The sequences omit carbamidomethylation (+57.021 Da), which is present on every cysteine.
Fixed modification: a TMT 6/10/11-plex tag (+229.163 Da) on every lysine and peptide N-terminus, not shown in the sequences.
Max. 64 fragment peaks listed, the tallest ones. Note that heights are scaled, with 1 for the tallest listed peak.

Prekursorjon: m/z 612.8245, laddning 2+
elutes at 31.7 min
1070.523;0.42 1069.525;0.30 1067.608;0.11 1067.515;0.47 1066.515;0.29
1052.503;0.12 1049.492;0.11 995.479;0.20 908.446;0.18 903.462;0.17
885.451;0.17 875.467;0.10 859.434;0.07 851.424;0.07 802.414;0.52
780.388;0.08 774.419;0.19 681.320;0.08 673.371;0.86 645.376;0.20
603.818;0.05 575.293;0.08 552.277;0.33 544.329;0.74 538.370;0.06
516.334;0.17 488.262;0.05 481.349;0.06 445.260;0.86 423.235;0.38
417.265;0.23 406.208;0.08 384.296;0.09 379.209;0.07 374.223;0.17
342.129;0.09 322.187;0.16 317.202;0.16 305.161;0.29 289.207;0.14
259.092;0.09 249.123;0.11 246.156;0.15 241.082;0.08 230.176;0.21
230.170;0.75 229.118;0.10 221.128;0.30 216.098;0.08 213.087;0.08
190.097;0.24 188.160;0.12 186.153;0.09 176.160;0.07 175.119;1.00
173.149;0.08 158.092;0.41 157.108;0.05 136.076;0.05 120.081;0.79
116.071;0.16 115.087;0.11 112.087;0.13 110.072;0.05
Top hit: SGAVEETFR
Estimated confidence: 99%
Next best: nothing close
Modified residues: only the fixed ones
Molecular formula: C50[13C]4H86N13[15N]O18
Calculated monoisotopic mass: 1223.6349 Da
Mass error: -0.4 ppm
Bond coverage: 8 of 8
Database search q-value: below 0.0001
Measured neutral mass: 1223.634 Da
Residues whose order the peaks leave open: none
Fragment ions: Imm-R-NH3 = 112.087 | Imm-F = 120.081 | y1-H2O = 157.108 | y1-NH3 = 158.092 | y1 = 175.119 | int(TF-CO) = 221.128 | int(VE) = 229.118 | cleaved tag = 230.170 | int(EE-H2O) = 241.082 | int(TF) = 249.123 | int(EE) = 259.092 | a1 = 289.207 | y2-NH3 = 305.161 | b1 = 317.202 | y2 = 322.187 | b2 = 374.223 | y3-NH3 = 406.208 | a3 = 417.265 | y3 = 423.235 | b3 = 445.260 | a4 = 516.334 | b4 = 544.329 | y4 = 552.277 | precursor-H2O²⁺ = 603.818 | a5 = 645.376 | b5 = 673.371 | y5 = 681.320 | a6 = 774.419 | y6 = 780.388 | b6 = 802.414 | y7 = 851.424 | a7 = 875.467 | b7-H2O = 885.451 | b7 = 903.462 | y8 = 908.446

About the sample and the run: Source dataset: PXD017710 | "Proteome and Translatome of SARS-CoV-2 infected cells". organism=Homo sapiens. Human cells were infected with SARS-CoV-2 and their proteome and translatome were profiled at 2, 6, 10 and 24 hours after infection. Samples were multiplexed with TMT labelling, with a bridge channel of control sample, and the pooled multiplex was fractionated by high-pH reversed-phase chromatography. Conditions of this sample: run type: fraction series; material: cells; fraction: 2. The digestion used trypsin. MS instrument: Q Exactive HF | fragmentation: HCD.